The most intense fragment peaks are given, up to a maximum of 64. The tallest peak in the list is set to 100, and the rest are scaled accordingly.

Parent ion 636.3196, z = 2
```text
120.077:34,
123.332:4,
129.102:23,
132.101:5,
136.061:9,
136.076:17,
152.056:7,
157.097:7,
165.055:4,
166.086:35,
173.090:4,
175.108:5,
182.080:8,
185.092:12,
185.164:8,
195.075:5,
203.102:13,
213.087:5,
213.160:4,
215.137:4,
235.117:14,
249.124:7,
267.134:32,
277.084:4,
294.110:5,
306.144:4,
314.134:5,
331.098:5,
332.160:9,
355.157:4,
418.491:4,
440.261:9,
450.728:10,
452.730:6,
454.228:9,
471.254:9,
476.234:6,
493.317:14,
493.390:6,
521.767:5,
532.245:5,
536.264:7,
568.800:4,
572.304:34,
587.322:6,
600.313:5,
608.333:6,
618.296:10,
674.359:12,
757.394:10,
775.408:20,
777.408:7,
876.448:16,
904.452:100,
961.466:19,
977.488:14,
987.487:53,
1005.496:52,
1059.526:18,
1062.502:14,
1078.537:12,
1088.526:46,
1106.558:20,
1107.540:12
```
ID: SPVRFSTETTF (confident)
Formula: C57H86N14O19
Calculated monoisotopic mass: 1270.6194 Da
Share of listed intensity explained: 47%
Bond coverage: 7 of 10
Protein: Coatomer subunit delta (ARCN1, P48444)
Position in protein: 493-503
Peaks accounted for: 157.097 [a2]; 166.086 [y1]; 175.108 [TT-CO internal]; 185.092 [b2]; 203.102 [TT internal]; 249.124 [y2-H2O]; 267.134 [y2]; 440.261 [b4]; 452.730 [b8²⁺]; 674.359 [b6]; 757.394 [b7-H2O]; 775.408 [b7]; 904.452 [b8]; 987.487 [b9-H2O]; 1005.496 [b9]; 1088.526 [b10-H2O]

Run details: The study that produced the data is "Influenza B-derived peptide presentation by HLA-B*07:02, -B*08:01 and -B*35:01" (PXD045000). Source species: Homo sapiens. Sample conditions: strain: C1R.B*35:01; material: B-lymphoblastoid cells; genotype: transfected with HLA-B*35:01; treatment: uninfected; extract: HLA class I peptides immunopurified with W6/32 antibody; fraction: pool 9. Proteolytic digestion was not part of the sample preparation. Spectra from Q Exactive.